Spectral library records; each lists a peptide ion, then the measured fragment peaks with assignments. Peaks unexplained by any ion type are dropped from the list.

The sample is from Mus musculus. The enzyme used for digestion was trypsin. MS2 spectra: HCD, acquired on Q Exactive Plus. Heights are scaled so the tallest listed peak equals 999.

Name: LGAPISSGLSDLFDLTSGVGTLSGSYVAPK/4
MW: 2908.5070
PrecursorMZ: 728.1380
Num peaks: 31
201.12 347 internal-IS
211.14 119 internal-PI
226.12 121 internal-GAP
226.16 139 y2-H2O
242.15 208 b3
244.13 110 internal-SGV
244.17 914 y2
263.10 98 internal-FD
298.18 86 y3-NH3
311.21 94 a4
315.20 575 y3
339.20 174 b4
345.18 130 internal-ISSG
376.19 119 internal-DLF
404.71 93 y8^2
414.27 100 y4
424.29 99 a5
452.29 294 b5
489.27 96 internal-LFDL
539.32 155 b6
577.34 172 y5
664.36 127 y6
721.39 606 y7
796.46 181 b9
808.42 999 y8
921.51 178 y9
998.52 458 b11
1079.58 385 y11
1111.60 102 b12
1112.61 116 b12+i
1373.70 279 b14
Est. probability: 99%

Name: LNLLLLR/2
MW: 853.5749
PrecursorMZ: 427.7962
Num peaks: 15
86.10 999 Imm-L/I
175.12 134 y1
199.18 44 internal-LL-CO
200.14 71 a2
211.11 108 b2-NH3
227.18 55 internal-LL
228.13 333 b2
288.20 71 y2
341.22 82 b3
384.26 20 y3-NH3
401.29 343 y3
514.37 266 y4
627.46 349 y5
724.48 40 y6-NH3
741.50 143 y6
Est. probability: 95%

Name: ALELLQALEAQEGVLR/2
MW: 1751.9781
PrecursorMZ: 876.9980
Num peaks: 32
157.13 381 a2
175.12 271 y1
185.13 649 b2
215.14 70 internal-LE-CO
227.18 82 internal-LL
242.15 225 internal-LQ
243.13 309 internal-LE
288.20 119 y2
313.19 62 internal-LQA
314.17 999 b3
338.21 79 internal-LEL-H2O
355.23 100 internal-LLQ
356.22 292 internal-LEL
387.27 97 y3
399.26 150 a4
409.25 64 b4-H2O
427.26 685 b4
442.23 80 y8-H2O^2
444.29 299 y4
512.34 131 a5
540.34 156 b5
573.34 158 y5
701.40 335 y6
739.44 234 b7
772.43 584 y7
901.47 779 y8
997.52 57 y9-NH3
1014.56 813 y9
1085.60 954 y10
1195.65 142 y11-H2O
1213.66 913 y11
1326.74 455 y12
Est. probability: 99%

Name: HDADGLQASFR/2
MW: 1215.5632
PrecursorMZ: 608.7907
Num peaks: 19
84.05 38 Imm-Q-NH3
86.10 99 Imm-L/I
110.07 999 Imm-H
120.08 57 Imm-F
175.12 126 y1
225.10 45 a2
235.08 43 b2-H2O
253.09 468 b2
306.12 82 b3-H2O
324.13 55 b3
409.22 35 y3
439.16 83 b4
480.26 58 y4
599.78 97 p-H2O^2
721.40 29 y6
778.42 239 y7
893.45 131 y8
964.49 382 y9
1079.51 401 y10
Est. probability: 99%

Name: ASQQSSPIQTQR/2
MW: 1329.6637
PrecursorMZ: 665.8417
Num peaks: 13
101.07 999 Imm-Q
159.08 235 b2
175.12 527 y1
269.12 239 b3-H2O
287.14 168 b3
344.16 116 internal-SQQ
404.22 329 y3
415.19 144 b4
532.28 299 y4
742.42 966 y6
829.46 565 y7
916.49 901 y8
1044.54 354 y9
Est. probability: 99%